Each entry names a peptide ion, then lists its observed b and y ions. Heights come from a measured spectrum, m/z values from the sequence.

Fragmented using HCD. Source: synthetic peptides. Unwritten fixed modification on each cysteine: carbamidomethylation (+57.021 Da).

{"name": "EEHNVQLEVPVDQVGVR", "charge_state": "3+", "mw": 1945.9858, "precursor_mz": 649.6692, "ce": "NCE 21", "moz": [175.119, 259.092, 274.187, 331.209, 337.185, 369.164, 425.706, 430.277, 435.246, 484.780, 490.228, 510.194, 539.762, 549.301, 558.336, 588.288, 605.843, 609.263, 637.822, 673.363, 737.321, 759.365, 772.431, 808.899, 837.410, 850.405, 869.484, 886.944, 968.552, 979.448, 1078.516, 1097.595, 1274.638], "y": [1, 1, 1, 3, 1, 2, 5, 1, 100, 11, 39, 1, 32, 1, 2, 3, 1, 3, 1, 6, 5, 1, 4, 1, 1, 4, 79, 1, 5, 25, 29, 1, 1], "ion": ["y1", "b2", "y2", "y3", "y6++", "b6++", "b7++", "y4", "y8++", "y9++", "b8++", "b4", "b9++", "y10++", "y5", "b10++", "y11++", "b5", "b11++", "y6", "b6", "b13++", "y7", "b14++", "b15++", "b7", "y8", "b16++", "y9", "b8", "b9", "y10", "b11"]}

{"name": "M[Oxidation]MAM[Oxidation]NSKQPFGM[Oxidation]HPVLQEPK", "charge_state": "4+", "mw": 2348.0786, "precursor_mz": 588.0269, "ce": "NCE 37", "moz": [147.113, 187.108, 244.166, 279.083, 350.120, 373.208, 405.740, 474.269, 497.156, 501.267, 547.787, 576.298, 611.199, 614.351, 649.832, 698.231, 698.358, 713.419, 810.472, 947.531], "y": [19, 2, 100, 19, 8, 6, 17, 7, 4, 8, 2, 6, 3, 23, 5, 2, 26, 11, 60, 7], "ion": ["y1", "y3++", "y2", "b2", "b3", "y3", "y7++", "y8++", "b4", "y4", "y9++", "y10++", "b5", "y5", "y11++", "b6", "y12++", "y6", "y7", "y8"]}

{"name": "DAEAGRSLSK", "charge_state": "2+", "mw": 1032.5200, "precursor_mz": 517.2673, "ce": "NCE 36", "moz": [147.113, 187.071, 234.145, 316.114, 359.714, 424.235, 647.383, 687.306, 718.421, 800.390, 847.463, 887.422], "y": [54, 62, 30, 25, 12, 24, 37, 8, 100, 11, 55, 13], "ion": ["y1", "b2", "y2", "b3", "y7++", "y8++", "y6", "b7", "y7", "b8", "y8", "b9"]}

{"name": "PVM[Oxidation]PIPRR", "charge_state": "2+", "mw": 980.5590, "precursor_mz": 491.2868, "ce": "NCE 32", "moz": [175.119, 197.128, 319.708, 344.164, 393.226, 428.273, 442.760, 638.410, 785.445], "y": [87, 76, 18, 65, 58, 25, 22, 100, 16], "ion": ["y1", "b2", "y5++", "b3", "y6++", "y3", "y7++", "y5", "y6"]}